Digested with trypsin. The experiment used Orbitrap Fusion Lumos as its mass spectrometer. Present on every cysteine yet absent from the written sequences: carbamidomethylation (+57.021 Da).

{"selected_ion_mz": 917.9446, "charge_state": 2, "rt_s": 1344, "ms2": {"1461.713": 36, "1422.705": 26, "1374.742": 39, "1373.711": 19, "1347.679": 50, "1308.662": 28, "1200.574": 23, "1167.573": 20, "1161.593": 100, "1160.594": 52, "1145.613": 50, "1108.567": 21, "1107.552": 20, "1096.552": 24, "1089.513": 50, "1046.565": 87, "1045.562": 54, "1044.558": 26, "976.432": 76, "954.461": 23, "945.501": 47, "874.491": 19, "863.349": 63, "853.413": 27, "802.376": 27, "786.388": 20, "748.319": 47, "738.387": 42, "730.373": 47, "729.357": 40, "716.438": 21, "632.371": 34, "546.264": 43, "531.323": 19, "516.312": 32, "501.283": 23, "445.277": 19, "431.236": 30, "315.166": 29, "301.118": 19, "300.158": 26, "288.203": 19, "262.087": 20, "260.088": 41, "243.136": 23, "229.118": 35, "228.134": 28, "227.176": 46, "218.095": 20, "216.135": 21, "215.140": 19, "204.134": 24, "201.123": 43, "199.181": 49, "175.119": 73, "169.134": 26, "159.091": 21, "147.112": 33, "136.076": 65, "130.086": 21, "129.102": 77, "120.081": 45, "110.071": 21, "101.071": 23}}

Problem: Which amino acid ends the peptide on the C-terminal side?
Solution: That is arginine (R).

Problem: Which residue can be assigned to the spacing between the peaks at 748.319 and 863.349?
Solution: Difference 115.030, in line with aspartate (D) (residue mass 115.027).

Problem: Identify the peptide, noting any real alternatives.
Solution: LLEDFQIIDSDDQQR
Estimated probability: 0.99

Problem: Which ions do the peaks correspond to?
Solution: y1 175.119, y3 431.236, y4 546.264, y6 748.319, y7 863.349, y8 976.432, y9 1089.513, b2 227.176, a2 199.181, imm. Q 101.071, imm. F 120.081
Likely interfering peptide: AGVDANYTVNDSLALQGK (2+), giving y1 147.112, y2 204.134, b3 228.134, y4 445.277, y5 516.312, y9 945.501, y11 1145.613